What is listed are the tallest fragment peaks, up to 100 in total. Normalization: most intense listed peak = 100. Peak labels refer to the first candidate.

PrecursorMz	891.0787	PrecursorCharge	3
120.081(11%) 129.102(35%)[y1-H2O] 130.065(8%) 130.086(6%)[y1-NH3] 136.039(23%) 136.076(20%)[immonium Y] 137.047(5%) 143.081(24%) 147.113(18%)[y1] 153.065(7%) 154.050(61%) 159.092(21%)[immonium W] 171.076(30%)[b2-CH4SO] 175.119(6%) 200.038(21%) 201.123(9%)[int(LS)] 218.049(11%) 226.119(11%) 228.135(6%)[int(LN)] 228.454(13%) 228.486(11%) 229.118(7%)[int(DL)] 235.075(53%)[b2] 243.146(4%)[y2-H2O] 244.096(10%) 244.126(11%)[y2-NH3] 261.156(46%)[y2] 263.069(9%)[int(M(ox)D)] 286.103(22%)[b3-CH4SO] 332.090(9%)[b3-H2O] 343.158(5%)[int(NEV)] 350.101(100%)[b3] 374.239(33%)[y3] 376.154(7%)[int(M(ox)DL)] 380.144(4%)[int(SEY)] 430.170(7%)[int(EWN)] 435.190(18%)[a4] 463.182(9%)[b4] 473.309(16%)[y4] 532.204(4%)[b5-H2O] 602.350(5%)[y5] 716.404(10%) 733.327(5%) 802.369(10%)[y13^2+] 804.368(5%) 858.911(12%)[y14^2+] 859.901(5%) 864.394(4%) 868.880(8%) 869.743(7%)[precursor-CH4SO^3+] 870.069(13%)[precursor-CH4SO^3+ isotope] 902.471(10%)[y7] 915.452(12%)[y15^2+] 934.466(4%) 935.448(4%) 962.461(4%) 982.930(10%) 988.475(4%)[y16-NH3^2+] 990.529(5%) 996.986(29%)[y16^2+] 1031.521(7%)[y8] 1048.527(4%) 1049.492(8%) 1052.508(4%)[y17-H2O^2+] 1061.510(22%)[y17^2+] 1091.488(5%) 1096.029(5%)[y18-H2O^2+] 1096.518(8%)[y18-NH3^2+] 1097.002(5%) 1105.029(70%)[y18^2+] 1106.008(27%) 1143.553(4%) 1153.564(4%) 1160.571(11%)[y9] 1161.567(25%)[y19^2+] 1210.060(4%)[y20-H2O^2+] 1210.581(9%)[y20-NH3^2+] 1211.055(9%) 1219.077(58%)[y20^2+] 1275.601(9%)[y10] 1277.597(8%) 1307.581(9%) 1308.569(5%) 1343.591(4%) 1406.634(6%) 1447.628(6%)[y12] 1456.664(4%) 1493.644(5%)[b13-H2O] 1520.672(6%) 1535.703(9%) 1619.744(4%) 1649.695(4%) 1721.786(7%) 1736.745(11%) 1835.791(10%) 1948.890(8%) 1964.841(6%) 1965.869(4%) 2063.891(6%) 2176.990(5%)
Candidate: SM(ox)DLSEYIIRGDDEEWNEVLNK (99%)
Mods: oxidation on M2
Elemental formula: C114H175N29O43S
Explained intensity: 65%
Bonds covered: 18 of 21
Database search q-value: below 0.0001
Source protein: RNA cytidine acetyltransferase (NAT10, Q9H0A0)
Residues: 957-978

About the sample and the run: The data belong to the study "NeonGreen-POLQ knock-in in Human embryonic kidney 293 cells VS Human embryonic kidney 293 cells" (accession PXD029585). Origin (species): Homo sapiens. The digest was prepared with trypsin. Fragmentation by HCD; spectra measured on Orbitrap Exploris 480.